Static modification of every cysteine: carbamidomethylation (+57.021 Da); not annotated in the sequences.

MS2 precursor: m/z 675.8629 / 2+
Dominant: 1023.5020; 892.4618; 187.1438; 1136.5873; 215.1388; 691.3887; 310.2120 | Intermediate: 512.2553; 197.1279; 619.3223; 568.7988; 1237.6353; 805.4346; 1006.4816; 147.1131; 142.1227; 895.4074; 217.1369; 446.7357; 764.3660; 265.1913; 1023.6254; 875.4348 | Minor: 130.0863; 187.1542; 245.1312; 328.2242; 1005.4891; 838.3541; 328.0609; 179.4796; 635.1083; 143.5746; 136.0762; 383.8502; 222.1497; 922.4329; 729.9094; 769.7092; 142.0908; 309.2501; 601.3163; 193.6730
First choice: ITIMSNPRQYK, secure
Calculated mass: 1349.7126 Da
Precursor mass error: -1.0 ppm
Cleavages seen: 7 of 10
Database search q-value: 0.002
Source protein: Small ribosomal subunit protein uS13 (LOC113493481, A0A2H4WW82)
Position in protein: 68-78
Organism: Trichoplusia ni
Neutral mass: 1349.711 Da
Residues whose order the peaks leave open: P7-Y10
Identified fragments: {"y1": 147.1131, "y5": 691.3887, "y6": 805.4346, "y7": 892.4618, "y7(2+)": 446.7357, "y8": 1023.5020, "y8(2+)": 512.2553, "y9": 1136.5873, "y9(2+)": 568.7988, "y10": 1237.6353, "y10(2+)": 619.3223, "b2": 215.1388, "b3": 328.2242, "y1-NH3": 130.0863, "y7-NH3": 875.4348, "y8-H2O": 1005.4891, "y8-NH3": 1006.4816, "b2-H2O": 197.1279, "b3-H2O": 310.2120, "a2": 187.1438, "IM-CO internal": 217.1369, "IM internal": 245.1312, "immonium Y": 136.0762}

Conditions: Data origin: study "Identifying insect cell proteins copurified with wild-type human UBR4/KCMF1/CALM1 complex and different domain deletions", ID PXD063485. The biological material was derived from Trichoplusia ni. The sample: strain: High Five cells; material: purified recombinant human UBR4/KCMF1/CALM1 complex with copurified insect proteins; extract: HisTrap affinity and size-exclusion purification. The digest was prepared with trypsin. Precursors were fragmented using HCD; instrument: Orbitrap Exploris 480.